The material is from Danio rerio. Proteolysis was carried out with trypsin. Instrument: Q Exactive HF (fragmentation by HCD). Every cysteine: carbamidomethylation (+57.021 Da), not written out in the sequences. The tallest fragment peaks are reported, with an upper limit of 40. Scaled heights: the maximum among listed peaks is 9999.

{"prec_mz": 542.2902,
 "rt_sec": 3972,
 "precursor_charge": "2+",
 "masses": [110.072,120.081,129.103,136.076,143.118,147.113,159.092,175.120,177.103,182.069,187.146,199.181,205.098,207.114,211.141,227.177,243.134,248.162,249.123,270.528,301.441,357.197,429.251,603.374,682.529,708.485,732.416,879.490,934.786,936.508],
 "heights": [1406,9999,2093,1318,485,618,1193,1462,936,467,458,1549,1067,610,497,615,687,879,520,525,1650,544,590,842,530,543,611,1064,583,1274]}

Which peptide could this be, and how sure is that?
{"FGFEIIETK": "very strong"}

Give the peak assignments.
m/z 120.081: imm F
m/z 129.103: y1-H2O
m/z 199.181: II-CO internal
m/z 936.508: y8
m/z 205.098: b2
m/z 879.490: y7
m/z 177.103: a2
m/z 248.162: y2
m/z 603.374: y5
m/z 243.134: EI internal
m/z 147.113: y1
m/z 227.177: II internal
m/z 732.416: y6

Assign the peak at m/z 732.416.
m/z 732.416 represents y6, namely the last 6 residues (EIIETK), charge 1+.

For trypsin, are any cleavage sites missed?
None.

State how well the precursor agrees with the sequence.
That is an error of +1.0 ppm, since the calculated m/z is 542.2897.

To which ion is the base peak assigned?
Ion: imm F. m/z: 120.081. Corresponds to the immonium ion of phenylalanine.